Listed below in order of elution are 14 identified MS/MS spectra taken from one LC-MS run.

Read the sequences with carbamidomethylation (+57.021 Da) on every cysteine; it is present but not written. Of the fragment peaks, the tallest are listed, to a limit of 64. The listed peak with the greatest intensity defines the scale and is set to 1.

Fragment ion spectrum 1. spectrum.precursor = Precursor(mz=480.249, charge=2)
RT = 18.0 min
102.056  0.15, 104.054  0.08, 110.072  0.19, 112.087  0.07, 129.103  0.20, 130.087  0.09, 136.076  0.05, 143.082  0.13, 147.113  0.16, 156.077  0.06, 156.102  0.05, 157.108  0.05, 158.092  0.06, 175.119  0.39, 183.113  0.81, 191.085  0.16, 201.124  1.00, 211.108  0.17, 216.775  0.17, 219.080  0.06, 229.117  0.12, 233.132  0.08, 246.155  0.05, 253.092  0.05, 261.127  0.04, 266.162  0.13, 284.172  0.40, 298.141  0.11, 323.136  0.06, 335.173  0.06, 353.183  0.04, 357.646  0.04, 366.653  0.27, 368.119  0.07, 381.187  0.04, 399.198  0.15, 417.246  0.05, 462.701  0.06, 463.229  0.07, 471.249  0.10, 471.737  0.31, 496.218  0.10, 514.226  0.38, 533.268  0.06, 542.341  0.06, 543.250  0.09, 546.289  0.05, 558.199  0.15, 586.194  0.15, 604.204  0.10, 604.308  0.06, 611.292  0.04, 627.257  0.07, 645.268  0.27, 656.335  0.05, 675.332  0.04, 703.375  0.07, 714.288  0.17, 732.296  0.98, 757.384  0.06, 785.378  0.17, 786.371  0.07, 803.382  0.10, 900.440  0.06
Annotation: 175.119 -> y1, 471.737 -> precursor-NH3++, 785.378 -> b6, 102.056 -> imm. E, 471.249 -> precursor-H2O++, 803.382 -> y6, 543.250 -> b4, 112.087 -> imm. R-NH3, 786.371 -> y6-NH3, 158.092 -> y1-NH3, 757.384 -> a6, 656.335 -> b5, 157.108 -> y1-H2O, 546.289 -> y4, 417.246 -> y3, 675.332 -> y5
Interpretation: RQEELER (confidence 90%)
Monoisotopic mass: 958.4832 Da
Intensity explained: 19%

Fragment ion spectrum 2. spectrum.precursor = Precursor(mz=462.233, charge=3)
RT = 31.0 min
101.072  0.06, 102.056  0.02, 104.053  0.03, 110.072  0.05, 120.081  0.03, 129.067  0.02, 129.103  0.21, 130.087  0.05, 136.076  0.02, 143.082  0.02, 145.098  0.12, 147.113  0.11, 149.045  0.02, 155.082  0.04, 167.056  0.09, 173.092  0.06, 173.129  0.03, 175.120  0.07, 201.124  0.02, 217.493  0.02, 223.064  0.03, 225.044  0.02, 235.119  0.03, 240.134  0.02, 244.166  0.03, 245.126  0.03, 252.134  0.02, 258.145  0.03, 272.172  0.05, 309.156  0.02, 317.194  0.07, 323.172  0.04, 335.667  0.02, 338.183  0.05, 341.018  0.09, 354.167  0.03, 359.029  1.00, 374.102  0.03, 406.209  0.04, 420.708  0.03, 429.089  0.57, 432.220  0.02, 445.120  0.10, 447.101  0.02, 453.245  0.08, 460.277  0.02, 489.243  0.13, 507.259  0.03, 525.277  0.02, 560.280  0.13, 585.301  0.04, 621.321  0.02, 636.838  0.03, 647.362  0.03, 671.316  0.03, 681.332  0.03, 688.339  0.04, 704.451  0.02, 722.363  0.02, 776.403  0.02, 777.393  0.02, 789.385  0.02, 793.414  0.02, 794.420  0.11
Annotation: 560.280 -> y6, 489.243 -> y5, 145.098 -> a2, 317.194 -> y3, 175.120 -> y1, 173.092 -> b2, 101.072 -> imm. Q, 406.209 -> b5-H2O, 688.339 -> y7, 155.082 -> b2-H2O, 245.126 -> y5++, 671.316 -> y7-NH3, 309.156 -> b4-H2O, 432.220 -> y4, 252.134 -> b3-H2O, 789.385 -> y8, 335.667 -> y7-H2O++
Interpretation: TAPGPATTQAGDAAR (confidence 99%)
Monoisotopic mass: 1383.6743 Da
Intensity explained: 21%

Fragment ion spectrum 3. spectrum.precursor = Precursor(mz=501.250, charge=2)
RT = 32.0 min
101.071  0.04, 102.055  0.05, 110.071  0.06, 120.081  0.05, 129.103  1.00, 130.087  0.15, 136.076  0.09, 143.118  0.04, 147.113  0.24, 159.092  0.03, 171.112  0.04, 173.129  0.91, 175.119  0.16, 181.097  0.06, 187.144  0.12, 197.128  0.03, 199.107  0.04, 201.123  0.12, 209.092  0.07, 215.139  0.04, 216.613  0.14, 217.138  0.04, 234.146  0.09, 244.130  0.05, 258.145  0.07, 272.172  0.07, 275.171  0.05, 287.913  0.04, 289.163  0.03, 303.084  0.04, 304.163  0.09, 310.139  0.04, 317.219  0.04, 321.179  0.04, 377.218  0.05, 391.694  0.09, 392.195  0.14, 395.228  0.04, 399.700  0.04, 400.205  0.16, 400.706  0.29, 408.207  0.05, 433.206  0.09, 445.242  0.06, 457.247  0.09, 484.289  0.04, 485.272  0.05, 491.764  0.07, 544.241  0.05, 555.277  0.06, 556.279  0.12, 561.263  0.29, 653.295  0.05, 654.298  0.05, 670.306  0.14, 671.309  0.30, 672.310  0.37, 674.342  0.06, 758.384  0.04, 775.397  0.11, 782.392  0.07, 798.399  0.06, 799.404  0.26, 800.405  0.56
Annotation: 561.263 -> y4, 175.119 -> y1, 775.397 -> y6, 304.163 -> y2, 433.206 -> y3, 209.092 -> b2-H2O, 674.342 -> y5, 544.241 -> y4-NH3, 102.055 -> a1, 310.139 -> b3-H2O, 101.071 -> imm. Q, 199.107 -> a2
Interpretation: EPTIQEER (confidence 90%)
Monoisotopic mass: 1000.4825 Da
Intensity explained: 13%
Looks chimeric with: SLKDFSSSK, 2+, precursor 499.76. Ions: 147.113 -> y1, 201.123 -> b2, 234.146 -> y2, 321.179 -> y3, 408.207 -> y4, 555.277 -> y5, 670.306 -> y6, 798.399 -> y7

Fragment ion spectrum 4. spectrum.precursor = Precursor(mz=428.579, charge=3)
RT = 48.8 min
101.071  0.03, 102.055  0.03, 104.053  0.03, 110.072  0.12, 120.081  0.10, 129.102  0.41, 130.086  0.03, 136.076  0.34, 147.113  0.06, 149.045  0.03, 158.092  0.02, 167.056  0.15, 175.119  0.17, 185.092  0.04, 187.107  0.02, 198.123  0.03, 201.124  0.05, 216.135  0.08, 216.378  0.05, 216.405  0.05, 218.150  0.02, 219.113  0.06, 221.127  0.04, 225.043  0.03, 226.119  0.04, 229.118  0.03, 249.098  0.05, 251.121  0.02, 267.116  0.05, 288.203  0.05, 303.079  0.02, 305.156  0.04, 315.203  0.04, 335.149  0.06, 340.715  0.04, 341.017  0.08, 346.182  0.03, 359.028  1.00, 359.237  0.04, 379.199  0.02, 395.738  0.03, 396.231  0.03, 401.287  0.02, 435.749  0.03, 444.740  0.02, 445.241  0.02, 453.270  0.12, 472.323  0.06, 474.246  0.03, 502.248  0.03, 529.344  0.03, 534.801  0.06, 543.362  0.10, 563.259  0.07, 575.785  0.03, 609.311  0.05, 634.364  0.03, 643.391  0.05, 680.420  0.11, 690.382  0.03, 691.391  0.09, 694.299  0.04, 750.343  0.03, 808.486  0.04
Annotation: 136.076 -> imm. Y, 175.119 -> y1, 453.270 -> y8++, 110.072 -> imm. H, 680.420 -> y6, 543.362 -> y5, 216.135 -> b2, 534.801 -> y9++, 472.323 -> y4, 288.203 -> y2, 808.486 -> y7, 359.237 -> y3, 340.715 -> y6++, 396.231 -> y7-NH3++, 101.071 -> imm. Q, 198.123 -> b2-H2O, 158.092 -> y1-NH3, 379.199 -> b3
Interpretation: SKYPQHALALR (confidence 99%)
Monoisotopic mass: 1282.7146 Da
Intensity explained: 31%

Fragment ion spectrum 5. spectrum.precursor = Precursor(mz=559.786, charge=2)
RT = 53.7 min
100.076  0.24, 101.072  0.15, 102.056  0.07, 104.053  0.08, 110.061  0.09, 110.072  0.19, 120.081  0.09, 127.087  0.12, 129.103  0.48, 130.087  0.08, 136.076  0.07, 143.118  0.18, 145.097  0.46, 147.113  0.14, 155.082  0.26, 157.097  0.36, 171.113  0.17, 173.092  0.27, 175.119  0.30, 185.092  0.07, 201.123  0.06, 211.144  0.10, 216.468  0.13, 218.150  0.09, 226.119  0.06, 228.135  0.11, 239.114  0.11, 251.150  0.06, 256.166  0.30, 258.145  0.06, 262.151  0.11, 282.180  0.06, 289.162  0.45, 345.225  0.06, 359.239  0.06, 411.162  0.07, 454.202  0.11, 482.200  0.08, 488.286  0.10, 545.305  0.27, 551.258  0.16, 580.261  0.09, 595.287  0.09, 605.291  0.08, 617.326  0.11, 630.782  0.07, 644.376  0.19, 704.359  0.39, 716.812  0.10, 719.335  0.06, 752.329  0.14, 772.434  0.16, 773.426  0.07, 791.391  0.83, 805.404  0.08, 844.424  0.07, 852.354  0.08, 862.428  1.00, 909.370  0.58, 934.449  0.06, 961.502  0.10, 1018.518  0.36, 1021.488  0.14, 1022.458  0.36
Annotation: 175.119 -> y1, 545.305 -> y5, 644.376 -> y6, 772.434 -> y7, 101.072 -> imm. Q, 104.053 -> imm. M, 102.056 -> imm. E, 345.225 -> y3
Interpretation: MSQQVAELGR (confidence 90%)
Monoisotopic mass: 1117.5550 Da
Intensity explained: 11%
Looks chimeric with: VGVASSEELAR, 2+, precursor 559.30. Ions: 157.097 -> b2, 256.166 -> b3, 359.239 -> y3, 488.286 -> y4, 617.326 -> y5, 704.359 -> y6, 791.391 -> y7, 862.428 -> y8, 961.502 -> y9, 1018.518 -> y10

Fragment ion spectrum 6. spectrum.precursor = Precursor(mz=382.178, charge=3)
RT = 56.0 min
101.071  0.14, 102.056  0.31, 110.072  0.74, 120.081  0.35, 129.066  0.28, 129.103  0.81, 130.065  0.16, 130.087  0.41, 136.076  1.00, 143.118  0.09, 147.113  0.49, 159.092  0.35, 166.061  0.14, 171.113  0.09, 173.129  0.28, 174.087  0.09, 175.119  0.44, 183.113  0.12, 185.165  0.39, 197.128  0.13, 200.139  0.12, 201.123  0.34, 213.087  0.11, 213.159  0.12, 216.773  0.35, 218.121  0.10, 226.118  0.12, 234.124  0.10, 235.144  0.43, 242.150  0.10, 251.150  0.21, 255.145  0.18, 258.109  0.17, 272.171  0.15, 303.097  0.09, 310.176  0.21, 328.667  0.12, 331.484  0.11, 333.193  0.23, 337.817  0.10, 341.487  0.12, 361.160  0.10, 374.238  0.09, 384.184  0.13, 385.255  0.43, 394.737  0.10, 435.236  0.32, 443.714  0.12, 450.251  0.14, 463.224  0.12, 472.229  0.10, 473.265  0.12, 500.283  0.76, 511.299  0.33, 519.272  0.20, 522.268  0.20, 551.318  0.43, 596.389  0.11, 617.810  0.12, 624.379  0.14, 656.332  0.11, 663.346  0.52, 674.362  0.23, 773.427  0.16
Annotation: 129.103 -> y1-H2O, 110.072 -> imm. H, 147.113 -> y1, 130.087 -> y1-NH3, 159.092 -> imm. W, 102.056 -> imm. E, 333.193 -> y2, 519.272 -> y3, 384.184 -> y5-H2O++, 443.714 -> y6++, 463.224 -> y7-H2O++, 328.667 -> y4++, 656.332 -> y4, 472.229 -> y7++, 174.087 -> a2
Interpretation: NSGTEHWWK (confidence 99%)
Monoisotopic mass: 1143.5098 Da
Intensity explained: 28%

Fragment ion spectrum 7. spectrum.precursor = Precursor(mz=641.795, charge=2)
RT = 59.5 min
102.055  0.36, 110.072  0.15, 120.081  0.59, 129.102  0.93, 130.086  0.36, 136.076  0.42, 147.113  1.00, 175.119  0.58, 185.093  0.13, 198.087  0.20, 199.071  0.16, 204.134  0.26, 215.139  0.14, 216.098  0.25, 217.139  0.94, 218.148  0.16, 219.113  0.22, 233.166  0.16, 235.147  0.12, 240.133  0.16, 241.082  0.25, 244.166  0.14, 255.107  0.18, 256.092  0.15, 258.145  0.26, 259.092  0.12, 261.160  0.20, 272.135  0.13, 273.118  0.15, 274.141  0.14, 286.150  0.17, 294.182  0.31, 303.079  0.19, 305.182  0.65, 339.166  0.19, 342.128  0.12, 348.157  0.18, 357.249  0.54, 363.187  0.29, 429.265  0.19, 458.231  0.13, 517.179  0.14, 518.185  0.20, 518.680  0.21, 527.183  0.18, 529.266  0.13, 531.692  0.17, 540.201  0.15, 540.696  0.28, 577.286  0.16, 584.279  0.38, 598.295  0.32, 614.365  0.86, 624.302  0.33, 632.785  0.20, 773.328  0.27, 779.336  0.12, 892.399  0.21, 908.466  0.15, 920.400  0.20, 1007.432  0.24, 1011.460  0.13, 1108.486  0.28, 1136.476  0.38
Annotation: 147.113 -> y1, 129.102 -> y1-H2O, 120.081 -> imm. F, 584.279 -> y10++, 1136.476 -> b10, 102.055 -> imm. E, 130.086 -> y1-NH3, 624.302 -> y6, 363.187 -> y3, 1108.486 -> a10, 773.328 -> b7, 258.145 -> y2-H2O, 1007.432 -> b9, 632.785 -> precursor-H2O++, 920.400 -> b8, 255.107 -> b2-NH3, 272.135 -> b2, 1011.460 -> y9
Interpretation: DRNSWGGFSEK (confidence 99%)
Monoisotopic mass: 1281.5738 Da
Intensity explained: 37%

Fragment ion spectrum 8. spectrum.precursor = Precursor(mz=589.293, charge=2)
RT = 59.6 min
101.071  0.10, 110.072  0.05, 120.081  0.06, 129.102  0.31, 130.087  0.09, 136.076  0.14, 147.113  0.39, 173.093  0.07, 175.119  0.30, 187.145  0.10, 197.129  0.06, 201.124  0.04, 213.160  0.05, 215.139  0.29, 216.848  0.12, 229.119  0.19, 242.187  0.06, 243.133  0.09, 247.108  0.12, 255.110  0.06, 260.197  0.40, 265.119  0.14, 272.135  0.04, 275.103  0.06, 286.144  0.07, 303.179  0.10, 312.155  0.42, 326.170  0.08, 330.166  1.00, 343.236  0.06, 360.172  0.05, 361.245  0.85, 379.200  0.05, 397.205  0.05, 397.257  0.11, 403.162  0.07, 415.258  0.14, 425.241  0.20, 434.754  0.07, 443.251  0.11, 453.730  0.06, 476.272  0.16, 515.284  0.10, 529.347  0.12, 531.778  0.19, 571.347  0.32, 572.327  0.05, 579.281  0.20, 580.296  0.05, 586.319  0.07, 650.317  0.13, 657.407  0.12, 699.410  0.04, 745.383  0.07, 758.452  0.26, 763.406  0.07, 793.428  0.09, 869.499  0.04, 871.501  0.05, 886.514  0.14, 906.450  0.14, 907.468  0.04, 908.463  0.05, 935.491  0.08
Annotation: 175.119 -> y1, 531.778 -> y8++, 906.450 -> y7, 101.071 -> imm. Q, 453.730 -> y7++, 255.110 -> b2-NH3, 120.081 -> imm. F, 272.135 -> b2
Interpretation: DRPQEMFVR (confidence 90%)
Monoisotopic mass: 1176.5710 Da
Intensity explained: 10%

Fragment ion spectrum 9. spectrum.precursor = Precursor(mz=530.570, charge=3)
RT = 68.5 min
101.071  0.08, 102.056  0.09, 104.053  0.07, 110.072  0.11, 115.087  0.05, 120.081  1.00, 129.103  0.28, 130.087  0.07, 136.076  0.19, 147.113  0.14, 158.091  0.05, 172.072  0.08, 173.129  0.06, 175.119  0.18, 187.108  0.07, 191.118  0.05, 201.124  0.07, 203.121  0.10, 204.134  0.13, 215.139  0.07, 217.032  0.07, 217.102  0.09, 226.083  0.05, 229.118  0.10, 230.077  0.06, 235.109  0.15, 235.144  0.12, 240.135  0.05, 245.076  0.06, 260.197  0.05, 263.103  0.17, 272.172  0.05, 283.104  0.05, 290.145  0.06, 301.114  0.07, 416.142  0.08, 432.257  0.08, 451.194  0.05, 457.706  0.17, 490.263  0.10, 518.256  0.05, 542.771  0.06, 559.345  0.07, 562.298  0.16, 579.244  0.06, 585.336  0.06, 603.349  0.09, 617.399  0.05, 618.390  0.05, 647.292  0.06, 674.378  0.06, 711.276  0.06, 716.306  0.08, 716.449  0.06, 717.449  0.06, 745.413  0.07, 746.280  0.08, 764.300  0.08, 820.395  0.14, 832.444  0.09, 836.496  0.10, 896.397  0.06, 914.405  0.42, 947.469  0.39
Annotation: 120.081 -> imm. F, 914.405 -> y8, 129.103 -> y1-H2O, 263.103 -> b2, 457.706 -> y8++, 235.109 -> a2, 147.113 -> y1, 204.134 -> y2, 110.072 -> imm. H, 102.056 -> imm. E, 716.306 -> y6, 416.142 -> internal DENG, 130.087 -> y1-NH3, 187.108 -> y2-NH3, 104.053 -> imm. M, 301.114 -> internal ENG, 711.276 -> internal PTHDME, 579.244 -> y5, 896.397 -> y8-H2O, 451.194 -> internal PTHD, 283.104 -> internal ENG-H2O
Interpretation: FDENGLPTHDMEGK (confidence 90%)
Monoisotopic mass: 1588.6828 Da
Intensity explained: 48%

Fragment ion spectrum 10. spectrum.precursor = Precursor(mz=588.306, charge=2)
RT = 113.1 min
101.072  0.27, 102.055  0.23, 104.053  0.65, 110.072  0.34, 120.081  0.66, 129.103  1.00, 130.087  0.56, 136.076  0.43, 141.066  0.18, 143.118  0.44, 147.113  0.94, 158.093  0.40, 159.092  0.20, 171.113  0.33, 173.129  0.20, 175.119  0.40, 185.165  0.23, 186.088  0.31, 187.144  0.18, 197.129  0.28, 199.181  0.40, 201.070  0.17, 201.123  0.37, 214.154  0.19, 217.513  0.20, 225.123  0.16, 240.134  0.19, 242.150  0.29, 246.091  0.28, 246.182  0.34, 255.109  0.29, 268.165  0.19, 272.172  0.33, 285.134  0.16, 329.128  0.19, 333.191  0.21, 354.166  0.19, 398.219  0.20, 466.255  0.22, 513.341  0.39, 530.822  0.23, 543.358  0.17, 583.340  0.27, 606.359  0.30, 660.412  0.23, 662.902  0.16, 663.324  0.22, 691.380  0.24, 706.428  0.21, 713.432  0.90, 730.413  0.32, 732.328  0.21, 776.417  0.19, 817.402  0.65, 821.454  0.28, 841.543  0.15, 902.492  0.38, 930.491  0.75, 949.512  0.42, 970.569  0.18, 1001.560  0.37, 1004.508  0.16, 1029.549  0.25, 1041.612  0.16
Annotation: 129.103 -> y1-H2O, 147.113 -> y1, 120.081 -> imm. F, 104.053 -> imm. M, 130.087 -> y1-NH3, 110.072 -> imm. H, 730.413 -> y5, 246.091 -> b2, 583.340 -> y4, 333.191 -> y2, 159.092 -> imm. W, 398.219 -> internal FHI, 329.128 -> b3-H2O
Interpretation: MNTVFHIWK (confidence 99%)
Monoisotopic mass: 1174.5957 Da
Intensity explained: 28%
Looks chimeric with: DRPFFPGLVK, 2+, precursor 588.33. Ions: 246.182 -> y2, 513.341 -> y5, 660.412 -> y6, 663.324 -> b5, 817.402 -> b7, 930.491 -> b8, 1029.549 -> b9

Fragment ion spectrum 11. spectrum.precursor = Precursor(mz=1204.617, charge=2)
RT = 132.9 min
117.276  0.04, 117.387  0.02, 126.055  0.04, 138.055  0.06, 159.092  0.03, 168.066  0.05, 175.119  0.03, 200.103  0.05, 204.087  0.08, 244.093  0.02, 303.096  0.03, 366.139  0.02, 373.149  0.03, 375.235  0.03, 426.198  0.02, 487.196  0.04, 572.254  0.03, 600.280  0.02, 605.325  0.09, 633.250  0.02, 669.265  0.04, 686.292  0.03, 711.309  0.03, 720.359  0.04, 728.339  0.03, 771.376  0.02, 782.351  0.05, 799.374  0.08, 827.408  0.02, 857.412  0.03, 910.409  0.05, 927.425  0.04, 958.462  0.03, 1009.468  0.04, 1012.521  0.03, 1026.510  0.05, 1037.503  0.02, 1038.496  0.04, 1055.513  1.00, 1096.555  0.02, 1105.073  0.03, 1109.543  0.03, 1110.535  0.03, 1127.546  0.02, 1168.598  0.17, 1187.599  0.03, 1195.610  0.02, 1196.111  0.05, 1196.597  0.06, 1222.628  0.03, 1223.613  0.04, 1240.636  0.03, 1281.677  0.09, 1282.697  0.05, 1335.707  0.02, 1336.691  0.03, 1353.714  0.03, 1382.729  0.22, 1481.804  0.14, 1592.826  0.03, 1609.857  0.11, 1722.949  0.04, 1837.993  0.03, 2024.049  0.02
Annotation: 1055.513 -> y9, 1382.729 -> y12, 1168.598 -> y10, 1481.804 -> y13, 1609.857 -> y14, 605.325 -> y5, 1281.677 -> y11, 799.374 -> b7, 200.103 -> b2, 910.409 -> b8-NH3, 1196.111 -> precursor-NH3++, 1026.510 -> b9, 782.351 -> b7-NH3, 720.359 -> y6, 1009.468 -> b9-NH3, 1722.949 -> y15, 927.425 -> b8, 1223.613 -> b11-NH3, 1038.496 -> y9-NH3, 669.265 -> b6-NH3, 487.196 -> internal WGEN, 1105.073 -> y19++, 1353.714 -> b12, 175.119 -> y1, 1592.826 -> y14-NH3, 375.235 -> y3, 1222.628 -> b11-H2O, 857.412 -> y7, 1110.535 -> b10-NH3, 686.292 -> b6, 1336.691 -> b12-NH3, 572.254 -> b5, 1240.636 -> b11, 373.149 -> internal WGE, 159.092 -> imm. W, 958.462 -> y8, 1109.543 -> b10-H2O, 1127.546 -> b10, 244.093 -> internal EN, 1195.610 -> precursor-H2O++, 1037.503 -> y9-H2O, 1096.555 -> y19-NH3++, 771.376 -> a7, 1335.707 -> b12-H2O
Interpretation: AQWGENLQVTLIPTHDTEVTR (confidence 99%)
Monoisotopic mass: 2407.2132 Da
Intensity explained: 81%

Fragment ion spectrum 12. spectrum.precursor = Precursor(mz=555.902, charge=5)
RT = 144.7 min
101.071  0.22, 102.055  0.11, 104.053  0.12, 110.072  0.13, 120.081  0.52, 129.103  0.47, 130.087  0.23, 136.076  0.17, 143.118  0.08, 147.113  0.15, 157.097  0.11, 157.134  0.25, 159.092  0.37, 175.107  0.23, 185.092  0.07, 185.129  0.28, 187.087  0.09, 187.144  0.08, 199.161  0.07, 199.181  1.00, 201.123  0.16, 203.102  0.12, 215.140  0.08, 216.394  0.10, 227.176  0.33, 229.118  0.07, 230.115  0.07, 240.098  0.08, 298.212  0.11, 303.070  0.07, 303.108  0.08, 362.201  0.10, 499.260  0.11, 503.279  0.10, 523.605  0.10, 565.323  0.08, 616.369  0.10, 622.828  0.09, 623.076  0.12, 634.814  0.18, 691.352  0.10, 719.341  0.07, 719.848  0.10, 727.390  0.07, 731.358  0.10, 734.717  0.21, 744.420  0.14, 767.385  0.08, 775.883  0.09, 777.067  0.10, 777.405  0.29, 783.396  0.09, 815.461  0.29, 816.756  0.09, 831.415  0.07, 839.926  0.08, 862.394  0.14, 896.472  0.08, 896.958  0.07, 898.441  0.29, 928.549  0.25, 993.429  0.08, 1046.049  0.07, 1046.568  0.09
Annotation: 199.181 -> a2, 129.103 -> y1-H2O, 159.092 -> imm. W, 227.176 -> b2, 130.087 -> y1-NH3, 101.071 -> imm. Q, 147.113 -> y1, 862.394 -> y7, 110.072 -> imm. H, 104.053 -> imm. M, 499.260 -> y4, 731.358 -> y6, 719.848 -> y12++ iso1, 362.201 -> y3, 816.756 -> y20+++, 775.883 -> y13++, 993.429 -> y8, 839.926 -> y14++, 896.472 -> y15++, 719.341 -> y12++, 1046.049 -> y17++, 831.415 -> y14-NH3++
Interpretation: LITTQQWLIKLTSKQMMTMHNTK (confidence 99%)
Monoisotopic mass: 2774.4645 Da
Intensity explained: 42%

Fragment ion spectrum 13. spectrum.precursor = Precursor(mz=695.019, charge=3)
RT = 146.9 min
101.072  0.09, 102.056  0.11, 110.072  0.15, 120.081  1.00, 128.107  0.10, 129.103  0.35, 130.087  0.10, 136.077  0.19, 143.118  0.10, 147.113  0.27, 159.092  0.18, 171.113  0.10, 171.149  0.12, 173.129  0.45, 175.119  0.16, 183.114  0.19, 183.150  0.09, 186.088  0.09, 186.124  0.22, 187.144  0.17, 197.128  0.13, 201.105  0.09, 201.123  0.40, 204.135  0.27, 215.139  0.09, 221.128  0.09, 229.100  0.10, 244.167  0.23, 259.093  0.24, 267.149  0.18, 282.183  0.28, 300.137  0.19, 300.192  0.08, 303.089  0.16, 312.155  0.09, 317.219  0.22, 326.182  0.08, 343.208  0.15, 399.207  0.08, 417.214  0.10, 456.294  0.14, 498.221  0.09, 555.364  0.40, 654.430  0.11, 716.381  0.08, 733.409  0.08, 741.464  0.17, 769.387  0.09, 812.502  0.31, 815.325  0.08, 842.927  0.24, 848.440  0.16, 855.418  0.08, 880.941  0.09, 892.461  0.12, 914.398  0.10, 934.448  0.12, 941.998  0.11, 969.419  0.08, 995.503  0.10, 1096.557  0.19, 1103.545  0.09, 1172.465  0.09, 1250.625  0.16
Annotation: 555.364 -> y5, 812.502 -> y8, 259.093 -> b2, 741.464 -> y7, 175.119 -> y1, 343.208 -> y3, 456.294 -> y4, 102.056 -> a1, 654.430 -> y6, 326.182 -> y3-NH3
Interpretation: EEVPEGMEEAAVASVVLPAR (confidence 90%)
Monoisotopic mass: 2082.0303 Da
Intensity explained: 17%

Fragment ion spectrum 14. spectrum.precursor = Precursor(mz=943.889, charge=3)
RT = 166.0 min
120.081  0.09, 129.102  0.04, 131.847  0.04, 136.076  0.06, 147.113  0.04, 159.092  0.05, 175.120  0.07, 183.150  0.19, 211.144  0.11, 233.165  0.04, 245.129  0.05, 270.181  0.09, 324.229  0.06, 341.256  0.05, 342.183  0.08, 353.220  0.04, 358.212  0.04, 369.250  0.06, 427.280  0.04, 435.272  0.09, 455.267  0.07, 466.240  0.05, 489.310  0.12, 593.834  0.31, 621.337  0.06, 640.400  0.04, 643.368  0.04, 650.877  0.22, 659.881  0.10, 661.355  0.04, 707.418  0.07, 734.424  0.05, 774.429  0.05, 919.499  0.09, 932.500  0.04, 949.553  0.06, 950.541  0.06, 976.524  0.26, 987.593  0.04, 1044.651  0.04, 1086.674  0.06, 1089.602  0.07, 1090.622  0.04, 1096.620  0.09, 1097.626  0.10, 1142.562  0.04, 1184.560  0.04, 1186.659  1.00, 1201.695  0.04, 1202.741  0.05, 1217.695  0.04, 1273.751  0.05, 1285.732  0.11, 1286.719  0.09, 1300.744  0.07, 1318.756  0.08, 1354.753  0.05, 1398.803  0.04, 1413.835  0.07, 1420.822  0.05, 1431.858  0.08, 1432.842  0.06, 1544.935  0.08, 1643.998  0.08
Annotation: 1186.659 -> y11, 593.834 -> y11++, 976.524 -> y9, 650.877 -> b13-H2O++, 183.150 -> internal LP-CO, 1285.732 -> y12, 211.144 -> internal LP, 659.881 -> b13++, 120.081 -> imm. F, 435.272 -> y3, 919.499 -> y8, 270.181 -> b3, 1431.858 -> b14, 1643.998 -> b16, 1318.756 -> b13, 1544.935 -> b15, 175.120 -> y1, 1089.602 -> y10, 1300.744 -> b13-H2O, 707.418 -> b14-H2O++, 1413.835 -> b14-H2O, 1086.674 -> b11, 369.250 -> b4, 621.337 -> y5, 341.256 -> a4, 734.424 -> y6, 1217.695 -> b12, 1398.803 -> y13, 987.593 -> b10, 640.400 -> b7, 129.102 -> a2, 643.368 -> y12++
Interpretation: VGLVSALPHLVMTIIVPIGGQIADFLR (confidence 99%)
Monoisotopic mass: 2828.6350 Da
Intensity explained: 69%

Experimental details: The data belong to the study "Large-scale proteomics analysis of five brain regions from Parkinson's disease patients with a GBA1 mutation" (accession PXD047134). Species sampled: Homo sapiens. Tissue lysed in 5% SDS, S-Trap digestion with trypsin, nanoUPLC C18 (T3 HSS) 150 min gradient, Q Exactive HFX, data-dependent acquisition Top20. Conditions of this sample: material: brain tissue; clinical group: idiopathic Parkinson's disease. Peptides were produced with trypsin as the protease. The technique used to fragment the peptides was HCD.